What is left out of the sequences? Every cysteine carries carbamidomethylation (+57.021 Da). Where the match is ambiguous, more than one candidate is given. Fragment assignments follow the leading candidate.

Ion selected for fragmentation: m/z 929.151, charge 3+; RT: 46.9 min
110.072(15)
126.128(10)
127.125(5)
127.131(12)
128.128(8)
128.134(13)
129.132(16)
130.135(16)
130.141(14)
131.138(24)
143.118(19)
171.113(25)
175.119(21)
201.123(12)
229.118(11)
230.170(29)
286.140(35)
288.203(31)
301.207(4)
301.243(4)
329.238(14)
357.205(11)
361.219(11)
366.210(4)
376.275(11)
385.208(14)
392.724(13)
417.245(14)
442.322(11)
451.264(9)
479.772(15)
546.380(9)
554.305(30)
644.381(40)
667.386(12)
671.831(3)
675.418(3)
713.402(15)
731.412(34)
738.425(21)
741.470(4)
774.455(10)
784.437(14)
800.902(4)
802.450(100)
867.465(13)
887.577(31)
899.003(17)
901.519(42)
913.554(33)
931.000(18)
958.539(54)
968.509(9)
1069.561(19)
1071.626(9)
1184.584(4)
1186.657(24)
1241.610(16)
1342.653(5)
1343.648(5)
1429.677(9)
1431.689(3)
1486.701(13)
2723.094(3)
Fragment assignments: {"175.119": "y1", "288.203": "y2", "417.245": "y3", "554.305": "y4", "667.386": "y5", "738.425": "y6", "867.465": "y7", "968.509": "y8", "1069.561": "y9", "1184.584": "y10", "1241.610": "y11", "1342.653": "y12", "671.831": "y12^2+", "1429.677": "y13", "1486.701": "y14", "479.772": "b10^2+", "286.140": "internal GID", "385.208": "internal VGID", "110.072": "Imm-H", "1343.648": "y12 iso1"}
Peptide: TKVLSDSAVGIDLGSTGDTTEALHELR 0.90
Modified residues: none
Molecular formula: C117H197N33O45
Share of listed intensity explained: 28%
Bonds covered: 15 of 26
Protein match: Coiled-coil domain-containing protein R3HCC1L (R3HCC1L, Q7Z5L2)
Location: 497-523
Organism: Homo sapiens
Observed mass: 2784.431 Da
Stretches of unproven order: T1-G10, I11-L13

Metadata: The sample derives from Homo sapiens. Sample details: strain: U1810; material: lung cancer cell line cells; time: 32 h after transfection; method: TMT-10plex, HiRIEF, Q Exactive. For these spectra the fragmentation method was HCD.